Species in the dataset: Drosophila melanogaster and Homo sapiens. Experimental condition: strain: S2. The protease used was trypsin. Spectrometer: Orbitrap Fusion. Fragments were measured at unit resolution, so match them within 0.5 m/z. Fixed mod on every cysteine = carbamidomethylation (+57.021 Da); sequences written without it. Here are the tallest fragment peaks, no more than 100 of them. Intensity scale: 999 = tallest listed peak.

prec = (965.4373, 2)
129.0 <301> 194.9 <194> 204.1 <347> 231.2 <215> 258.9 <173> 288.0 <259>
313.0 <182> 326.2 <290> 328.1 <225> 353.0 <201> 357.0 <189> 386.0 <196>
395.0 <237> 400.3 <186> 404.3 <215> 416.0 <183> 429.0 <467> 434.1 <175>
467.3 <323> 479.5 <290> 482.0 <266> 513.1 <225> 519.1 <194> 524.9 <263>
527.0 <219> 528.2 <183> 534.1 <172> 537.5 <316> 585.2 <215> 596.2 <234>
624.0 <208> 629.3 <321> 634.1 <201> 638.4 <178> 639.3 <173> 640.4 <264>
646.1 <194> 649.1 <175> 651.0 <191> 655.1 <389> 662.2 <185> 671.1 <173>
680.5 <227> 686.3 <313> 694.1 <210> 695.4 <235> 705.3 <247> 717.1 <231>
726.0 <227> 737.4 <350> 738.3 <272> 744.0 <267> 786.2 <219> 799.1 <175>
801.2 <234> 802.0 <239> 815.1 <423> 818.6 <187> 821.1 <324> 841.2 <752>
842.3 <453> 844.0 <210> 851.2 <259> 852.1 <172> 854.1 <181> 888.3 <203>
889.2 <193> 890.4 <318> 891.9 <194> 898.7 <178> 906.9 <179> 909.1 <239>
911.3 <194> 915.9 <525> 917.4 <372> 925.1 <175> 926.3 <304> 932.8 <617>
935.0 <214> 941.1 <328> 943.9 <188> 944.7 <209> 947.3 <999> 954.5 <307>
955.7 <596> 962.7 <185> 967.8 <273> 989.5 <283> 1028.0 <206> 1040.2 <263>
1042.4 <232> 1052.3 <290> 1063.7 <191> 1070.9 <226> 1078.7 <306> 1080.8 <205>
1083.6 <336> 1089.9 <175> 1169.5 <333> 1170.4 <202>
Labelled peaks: 129.0 y1-H2O, 204.1 y2, 231.2 a2, 258.9 b2, 429.0 b4-H2O, 596.2 y5, 841.2 y8, 842.3 y8 isotope, 954.5 y9, 1169.5 y11, 1170.4 y11 isotope
Candidate: EETSVNTTNISGTDNYGK [90%]
Elemental formula: C78H124N22O35
Explained intensity: 14%
Backbone bonds with an ion: 6 of 17
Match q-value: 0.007
Protein: FI19405p1 (GATAd, Q9VKZ0)
Observed mass: 1928.860 Da
Residues whose order the peaks leave open: T3-T7, T8-N9, S11-T13, D14-Y16, G17-K18